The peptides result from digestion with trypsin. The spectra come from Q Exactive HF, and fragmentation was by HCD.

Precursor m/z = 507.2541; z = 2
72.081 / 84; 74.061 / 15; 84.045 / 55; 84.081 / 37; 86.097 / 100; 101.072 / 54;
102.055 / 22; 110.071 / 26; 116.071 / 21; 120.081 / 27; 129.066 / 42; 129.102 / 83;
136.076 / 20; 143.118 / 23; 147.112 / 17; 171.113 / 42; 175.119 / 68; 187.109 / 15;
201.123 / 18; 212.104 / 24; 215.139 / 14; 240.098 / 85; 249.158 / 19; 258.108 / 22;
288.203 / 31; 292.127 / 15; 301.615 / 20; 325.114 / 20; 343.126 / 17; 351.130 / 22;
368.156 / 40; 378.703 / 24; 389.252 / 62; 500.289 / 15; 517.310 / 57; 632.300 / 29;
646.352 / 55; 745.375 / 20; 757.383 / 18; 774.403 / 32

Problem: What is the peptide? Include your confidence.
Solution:
- [Gln->pyro-Glu]-QQQEQTLR - 0.99

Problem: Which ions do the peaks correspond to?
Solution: imm T 74.061 | a1 84.045 | imm L/I 86.097 | imm Q 101.072 | imm E 102.055 | y1 175.119 | a2 212.104 | internal-TL 215.139 | b2 240.098 | internal-QE 258.108 | y2 288.203 | b3-NH3 351.130 | b3 368.156 | y6-H2O(2+) 378.703 | y3 389.252 | y4 517.310 | y5 646.352 | y6-NH3 757.383 | y6 774.403

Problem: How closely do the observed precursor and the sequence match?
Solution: The calculated value is m/z 507.2542, and the resulting error is -0.1 ppm.

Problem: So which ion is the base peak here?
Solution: It is imm L/I at m/z 86.097: the immonium ion of leucine or isoleucine.